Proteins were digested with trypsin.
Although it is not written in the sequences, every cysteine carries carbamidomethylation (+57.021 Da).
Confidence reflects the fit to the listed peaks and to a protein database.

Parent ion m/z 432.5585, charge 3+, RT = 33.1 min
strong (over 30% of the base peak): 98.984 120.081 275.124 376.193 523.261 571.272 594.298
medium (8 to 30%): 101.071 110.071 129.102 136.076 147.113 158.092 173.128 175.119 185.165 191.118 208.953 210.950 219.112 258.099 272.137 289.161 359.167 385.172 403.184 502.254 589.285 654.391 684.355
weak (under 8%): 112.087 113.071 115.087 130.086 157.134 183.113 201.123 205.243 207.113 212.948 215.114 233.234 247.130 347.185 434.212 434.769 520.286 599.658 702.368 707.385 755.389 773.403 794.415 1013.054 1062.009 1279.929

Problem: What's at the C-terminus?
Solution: The residue is arginine (R).

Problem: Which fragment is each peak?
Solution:
* 101.071 = Q immonium
* 110.071 = H immonium
* 112.087 = R-NH3 immonium
* 120.081 = F immonium
* 158.092 = y1-NH3
* 173.128 = SI-CO internal
* 175.119 = y1
* 183.113 = SI-H2O internal
* 191.118 = AF-CO internal
* 201.123 = SI internal
* 215.114 = y2-NH3
* 219.112 = AF internal
* 247.130 = a2
* 272.137 = y3-NH3
* 275.124 = b2
* 289.161 = y3
* 359.167 = y4-NH3
* 376.193 = y4
* 385.172 = b3-H2O
* 403.184 = b3
* 502.254 = b4
* 523.261 = y5
* 571.272 = b5-H2O
* 589.285 = b5
* 594.298 = y6
* 684.355 = b6-H2O
* 702.368 = b6
* 707.385 = y7
* 755.389 = b7-H2O
* 773.403 = b7
* 794.415 = y8

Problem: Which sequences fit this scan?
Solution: HHQVSIAFSGGR
Confidence in the match: confident, 99%

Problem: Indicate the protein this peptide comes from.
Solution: 6-phosphogluconolactonase (pgl, A0A2T6VCV1, Helicobacter pylori), residues 33 to 44.

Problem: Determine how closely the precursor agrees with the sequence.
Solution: Theoretical m/z 432.5583; mass error +0.5 ppm.

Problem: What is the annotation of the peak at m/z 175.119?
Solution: The identity of the m/z 175.119 peak is y1: the last residue (R), charge 1+.

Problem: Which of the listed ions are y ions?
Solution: y1, y3, y4, y5, y6, y7 and y8.